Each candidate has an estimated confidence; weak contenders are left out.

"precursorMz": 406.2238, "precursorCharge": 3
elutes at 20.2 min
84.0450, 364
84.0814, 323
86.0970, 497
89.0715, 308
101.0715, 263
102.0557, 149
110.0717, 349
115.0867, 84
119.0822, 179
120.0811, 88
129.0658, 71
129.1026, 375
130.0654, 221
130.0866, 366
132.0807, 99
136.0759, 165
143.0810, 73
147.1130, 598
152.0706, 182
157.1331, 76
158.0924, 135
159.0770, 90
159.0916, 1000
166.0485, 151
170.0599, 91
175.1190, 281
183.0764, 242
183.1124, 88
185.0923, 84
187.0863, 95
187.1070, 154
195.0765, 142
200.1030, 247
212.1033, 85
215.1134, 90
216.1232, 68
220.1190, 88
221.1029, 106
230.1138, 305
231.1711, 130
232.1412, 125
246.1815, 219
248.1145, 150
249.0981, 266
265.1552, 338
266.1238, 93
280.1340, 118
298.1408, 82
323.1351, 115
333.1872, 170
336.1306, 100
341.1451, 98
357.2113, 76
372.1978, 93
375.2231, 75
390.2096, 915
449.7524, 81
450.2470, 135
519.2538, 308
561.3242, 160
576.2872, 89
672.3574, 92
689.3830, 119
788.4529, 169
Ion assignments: 147.1130 [y1] | 246.1815 [y2] | 375.2231 [y3] | 561.3242 [y4] | 689.3830 [y5] | 788.4529 [y6] | 200.1030 [b2] | 129.1026 [y1-H2O] | 130.0866 [y1-NH3] | 357.2113 [y3-H2O] | 672.3574 [y5-NH3] | 449.7524 [y7-H2O++] | 450.2470 [y7-NH3++] | 183.0764 [b2-NH3] | 84.0450 [imm(E-H2O)] | 84.0814 [imm(K-NH3)] | 101.0715 [imm(Q)] | 102.0557 [imm(E)]
Putative IDs:
#1 AQTQVQK[Carboxymethyl]EVK: 0.75
#2 other: 0.25
Observed mass: 1215.650 Da

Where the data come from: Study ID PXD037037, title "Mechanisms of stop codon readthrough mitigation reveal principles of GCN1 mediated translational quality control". The study's record names Caenorhabditis elegans and Homo sapiens. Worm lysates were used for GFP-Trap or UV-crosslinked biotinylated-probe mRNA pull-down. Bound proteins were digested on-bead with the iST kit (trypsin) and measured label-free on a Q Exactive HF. Proteins were cut into peptides with trypsin. Acquisition: HCD on Q Exactive HF.